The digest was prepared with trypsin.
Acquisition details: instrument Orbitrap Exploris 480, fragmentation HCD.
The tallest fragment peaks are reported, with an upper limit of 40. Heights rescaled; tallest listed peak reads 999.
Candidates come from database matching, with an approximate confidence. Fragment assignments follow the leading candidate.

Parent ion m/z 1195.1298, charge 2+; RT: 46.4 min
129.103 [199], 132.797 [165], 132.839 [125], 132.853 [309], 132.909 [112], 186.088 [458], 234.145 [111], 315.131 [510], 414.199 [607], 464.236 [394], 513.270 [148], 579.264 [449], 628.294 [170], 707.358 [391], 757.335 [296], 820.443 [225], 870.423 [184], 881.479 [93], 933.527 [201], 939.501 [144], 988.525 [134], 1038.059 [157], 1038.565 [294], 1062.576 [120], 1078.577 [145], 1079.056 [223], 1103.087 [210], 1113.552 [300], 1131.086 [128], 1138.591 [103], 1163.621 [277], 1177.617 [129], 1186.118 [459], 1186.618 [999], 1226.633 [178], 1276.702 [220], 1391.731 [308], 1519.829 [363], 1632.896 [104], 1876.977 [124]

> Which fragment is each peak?
129.103 = y1-H2O; 186.088 = b2; 234.145 = y2; 315.131 = b3; 414.199 = b4; 464.236 = y4; 513.270 = b5; 579.264 = y5; 628.294 = b6; 707.358 = y6; 757.335 = b7; 820.443 = y7; 870.423 = b8; 881.479 = y15++; 933.527 = y8; 988.525 = y17++; 1038.059 = y18++; 1038.565 = y18++ 13C; 1062.576 = y9; 1113.552 = b10; 1163.621 = y10; 1186.118 = prec-H2O++; 1186.618 = prec-NH3++; 1226.633 = b11; 1276.702 = y11; 1391.731 = y12; 1519.829 = y13; 1632.896 = y14; 1876.977 = y16

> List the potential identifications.
NAEVVDEIKDITELLKDTESK, very strong, 99%